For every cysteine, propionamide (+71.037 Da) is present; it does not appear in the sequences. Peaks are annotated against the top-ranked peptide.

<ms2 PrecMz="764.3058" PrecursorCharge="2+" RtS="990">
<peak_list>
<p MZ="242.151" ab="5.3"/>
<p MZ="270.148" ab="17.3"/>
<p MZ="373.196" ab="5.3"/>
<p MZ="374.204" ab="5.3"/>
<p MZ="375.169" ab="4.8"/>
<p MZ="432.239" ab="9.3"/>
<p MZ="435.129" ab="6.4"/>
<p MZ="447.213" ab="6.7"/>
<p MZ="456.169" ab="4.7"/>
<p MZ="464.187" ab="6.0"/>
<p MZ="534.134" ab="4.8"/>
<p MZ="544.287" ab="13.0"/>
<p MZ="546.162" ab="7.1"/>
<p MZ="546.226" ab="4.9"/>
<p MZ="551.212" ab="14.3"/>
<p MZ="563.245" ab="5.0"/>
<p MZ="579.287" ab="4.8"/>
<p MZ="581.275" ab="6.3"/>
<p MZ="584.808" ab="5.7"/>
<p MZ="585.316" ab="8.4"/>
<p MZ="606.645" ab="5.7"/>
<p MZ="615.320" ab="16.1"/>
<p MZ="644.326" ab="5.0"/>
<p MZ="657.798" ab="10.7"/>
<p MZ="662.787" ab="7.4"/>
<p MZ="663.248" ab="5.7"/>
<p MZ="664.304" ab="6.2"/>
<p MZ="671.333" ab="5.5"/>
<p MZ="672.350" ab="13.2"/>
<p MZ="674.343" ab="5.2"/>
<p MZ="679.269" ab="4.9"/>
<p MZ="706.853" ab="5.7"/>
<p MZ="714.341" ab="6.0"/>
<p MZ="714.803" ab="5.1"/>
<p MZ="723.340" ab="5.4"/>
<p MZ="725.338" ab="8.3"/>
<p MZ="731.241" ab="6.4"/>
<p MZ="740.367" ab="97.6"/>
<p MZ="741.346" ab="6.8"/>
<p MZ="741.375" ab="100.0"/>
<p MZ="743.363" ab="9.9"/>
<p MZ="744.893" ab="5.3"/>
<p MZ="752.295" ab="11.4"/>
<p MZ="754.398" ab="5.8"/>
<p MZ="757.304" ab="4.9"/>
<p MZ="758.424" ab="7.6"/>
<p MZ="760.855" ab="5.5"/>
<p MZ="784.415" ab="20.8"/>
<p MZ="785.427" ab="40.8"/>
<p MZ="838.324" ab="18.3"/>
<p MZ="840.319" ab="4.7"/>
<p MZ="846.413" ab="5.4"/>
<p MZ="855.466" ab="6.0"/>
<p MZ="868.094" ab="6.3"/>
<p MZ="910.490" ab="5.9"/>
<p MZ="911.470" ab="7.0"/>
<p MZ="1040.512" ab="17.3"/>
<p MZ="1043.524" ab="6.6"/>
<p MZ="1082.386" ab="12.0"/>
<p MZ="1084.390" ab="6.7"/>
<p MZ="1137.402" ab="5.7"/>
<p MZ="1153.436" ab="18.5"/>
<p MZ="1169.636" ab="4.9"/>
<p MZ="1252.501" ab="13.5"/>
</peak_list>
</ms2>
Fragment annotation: y10 1153.436 | y7 838.324 | y4 551.212 | y11 1252.501 | y9 1082.386 | b3 375.169
Hits:
#1 TCVADESAEN(+0.98)CDK: 0.80

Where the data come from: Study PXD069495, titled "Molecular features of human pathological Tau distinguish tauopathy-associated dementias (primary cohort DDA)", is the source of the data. This one is from Homo sapiens. Recorded for this sample: material: cerebral cortex; clinical group: Alzheimer disease; extract: sarkosyl-insoluble fraction. Enzyme: trypsin. The instrument in this experiment was timsTOF Pro.